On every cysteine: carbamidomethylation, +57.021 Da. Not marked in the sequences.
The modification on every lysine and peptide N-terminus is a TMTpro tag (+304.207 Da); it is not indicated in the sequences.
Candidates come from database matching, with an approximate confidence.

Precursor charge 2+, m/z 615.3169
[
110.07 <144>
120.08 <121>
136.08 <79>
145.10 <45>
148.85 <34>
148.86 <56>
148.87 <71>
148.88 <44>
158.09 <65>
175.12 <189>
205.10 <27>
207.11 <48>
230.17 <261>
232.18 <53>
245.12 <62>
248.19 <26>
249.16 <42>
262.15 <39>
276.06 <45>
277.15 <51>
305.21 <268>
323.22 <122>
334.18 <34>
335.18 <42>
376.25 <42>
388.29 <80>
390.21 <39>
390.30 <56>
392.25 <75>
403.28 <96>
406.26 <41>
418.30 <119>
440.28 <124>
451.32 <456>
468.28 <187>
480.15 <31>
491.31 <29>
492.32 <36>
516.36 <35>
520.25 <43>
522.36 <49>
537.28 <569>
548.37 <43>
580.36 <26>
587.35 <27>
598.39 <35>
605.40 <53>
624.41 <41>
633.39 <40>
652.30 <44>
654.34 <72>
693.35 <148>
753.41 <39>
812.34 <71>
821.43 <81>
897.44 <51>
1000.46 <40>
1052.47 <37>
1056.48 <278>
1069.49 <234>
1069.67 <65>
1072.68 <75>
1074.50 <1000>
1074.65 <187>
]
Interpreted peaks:
mz,ion
120.08,imm. F
158.09,y1-NH3
175.12,y1
245.12,y2-NH3
262.15,y2
305.21,tag ion
390.21,y4
390.30,a1
418.30,b1
480.15,internal CDFG
520.25,y5-NH3
537.28,y5
652.30,y6
693.35,b3
812.34,y7
897.44,b5
Assignment: ICDFGASR
Reliability: 0.99
Alternative assignments: n/a
PTMs: only the fixed ones; Theoretical neutral mass: 1228.6195 Da; Source protein: Mitogen-activated protein kinase kinase kinase 20 (Map3k20, Q9ESL4); Precursor neutral mass: 1228.619 Da; Residues whose order the peaks leave open: none

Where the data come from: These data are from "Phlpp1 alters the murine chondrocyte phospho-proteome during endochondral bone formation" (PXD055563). The sample derives from Mus musculus. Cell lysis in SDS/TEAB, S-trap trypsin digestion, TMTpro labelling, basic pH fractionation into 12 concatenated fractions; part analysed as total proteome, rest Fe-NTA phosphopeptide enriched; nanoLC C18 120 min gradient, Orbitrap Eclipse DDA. Experimental condition: material: chondrocytes; extract: total protein (unenriched); fraction: 04. The proteins were cleaved with trypsin.